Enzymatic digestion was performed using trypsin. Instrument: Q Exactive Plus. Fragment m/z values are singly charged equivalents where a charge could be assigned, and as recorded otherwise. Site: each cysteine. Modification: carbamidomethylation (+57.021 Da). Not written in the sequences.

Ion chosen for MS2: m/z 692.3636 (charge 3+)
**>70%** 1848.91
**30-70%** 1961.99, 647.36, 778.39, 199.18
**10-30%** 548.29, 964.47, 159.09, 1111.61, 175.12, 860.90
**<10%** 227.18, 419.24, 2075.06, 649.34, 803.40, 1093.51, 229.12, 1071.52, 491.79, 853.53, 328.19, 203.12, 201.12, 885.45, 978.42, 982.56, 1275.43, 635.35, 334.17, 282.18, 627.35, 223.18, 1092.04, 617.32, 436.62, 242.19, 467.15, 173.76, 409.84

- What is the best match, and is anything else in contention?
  {"ILKDRVQEEWMVEMLR": 0.99}

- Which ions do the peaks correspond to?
  159.09 [imm(W)] | 175.12 [y1] | 199.18 [a2] | 201.12 [internal-VE-CO] | 227.18 [b2] | 229.12 [internal-VE] | 242.19 [internal-LK] | 419.24 [y3] | 491.79 [b8(2+)] | 548.29 [y4] | 647.36 [y5] | 649.34 [b10(2+)] | 778.39 [y6] | 803.40 [y12(2+)] | 853.53 [b7] | 860.90 [y13(2+)] | 885.45 [b14-H2O(2+)] | 964.47 [y7] | 982.56 [b8] | 1093.51 [y8] | 1111.61 [b9] | 1848.91 [y14] | 1961.99 [y15]

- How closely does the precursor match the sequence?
  The mass error is -0.7 ppm, as the calculated m/z is 692.3641.

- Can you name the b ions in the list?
  b2, b7, b8, b9 and b10.